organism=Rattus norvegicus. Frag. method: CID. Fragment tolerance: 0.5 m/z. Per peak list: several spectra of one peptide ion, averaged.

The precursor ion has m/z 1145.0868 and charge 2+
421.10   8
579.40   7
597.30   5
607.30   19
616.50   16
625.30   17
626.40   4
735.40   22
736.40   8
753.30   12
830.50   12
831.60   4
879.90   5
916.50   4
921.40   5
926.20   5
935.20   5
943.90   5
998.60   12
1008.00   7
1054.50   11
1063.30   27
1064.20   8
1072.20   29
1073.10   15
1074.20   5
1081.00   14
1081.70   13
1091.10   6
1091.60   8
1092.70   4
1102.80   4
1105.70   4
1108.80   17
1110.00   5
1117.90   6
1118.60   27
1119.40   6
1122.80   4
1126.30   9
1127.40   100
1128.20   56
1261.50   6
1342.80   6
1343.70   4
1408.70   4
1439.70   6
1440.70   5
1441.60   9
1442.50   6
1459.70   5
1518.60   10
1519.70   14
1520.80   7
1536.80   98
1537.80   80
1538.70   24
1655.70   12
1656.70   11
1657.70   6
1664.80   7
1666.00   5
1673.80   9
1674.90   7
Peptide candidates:
#1 ETAHWKPPPWNDVDVLKEK [99%]
Chemical formula: C106H157N27O30 | Intensity explained: 47% | Cleavages seen: 8 of 18 | Protein match: NADH dehydrogenase [ubiquinone] iron-sulfur protein 2, mitochondrial (Ndufs2, Q641Y2) | Position in protein: 57-75 | Residues the ladder does not order: T2-H4, P9-D12, V13-D14, V15-K19
Peaks accounted for:
421.10   8 [b4-H2O]
579.40   7 [unassigned]
597.30   5 [a5]
607.30   19 [b5-H2O]
616.50   16 [y5]
625.30   17 [b5]
626.40   4 [b5 iso1]
735.40   22 [b6-H2O]
736.40   8 [unassigned]
753.30   12 [b6]
830.50   12 [y7]
831.60   4 [y7 iso1]
879.90   5 [unassigned]
916.50   4 [unassigned]
921.40   5 [unassigned]
926.20   5 [y15++]
935.20   5 [unassigned]
943.90   5 [unassigned]
998.60   12 [unassigned]
1008.00   7 [unassigned]
1054.50   11 [unassigned]
1063.30   27 [unassigned]
1064.20   8 [unassigned]
1072.20   29 [unassigned]
1073.10   15 [unassigned]
1074.20   5 [unassigned]
1081.00   14 [y18++]
1081.70   13 [unassigned]
1091.10   6 [unassigned]
1091.60   8 [unassigned]
1092.70   4 [unassigned]
1102.80   4 [unassigned]
1105.70   4 [unassigned]
1108.80   17 [unassigned]
1110.00   5 [unassigned]
1117.90   6 [unassigned]
1118.60   27 [unassigned]
1119.40   6 [unassigned]
1122.80   4 [unassigned]
1126.30   9 [unassigned]
1127.40   100 [unassigned]
1128.20   56 [unassigned]
1261.50   6 [unassigned]
1342.80   6 [y11]
1343.70   4 [y11 iso1]
1408.70   4 [unassigned]
1439.70   6 [y12]
1440.70   5 [y12 iso1]
1441.60   9 [b12-H2O]
1442.50   6 [b12-H2O iso1]
1459.70   5 [b12]
1518.60   10 [unassigned]
1519.70   14 [y13-NH3]
1520.80   7 [y13-NH3 iso1]
1536.80   98 [y13]
1537.80   80 [y13 iso1]
1538.70   24 [unassigned]
1655.70   12 [b14-H2O]
1656.70   11 [b14-H2O iso1]
1657.70   6 [unassigned]
1664.80   7 [y14]
1666.00   5 [y14 iso1]
1673.80   9 [b14]
1674.90   7 [b14 iso1]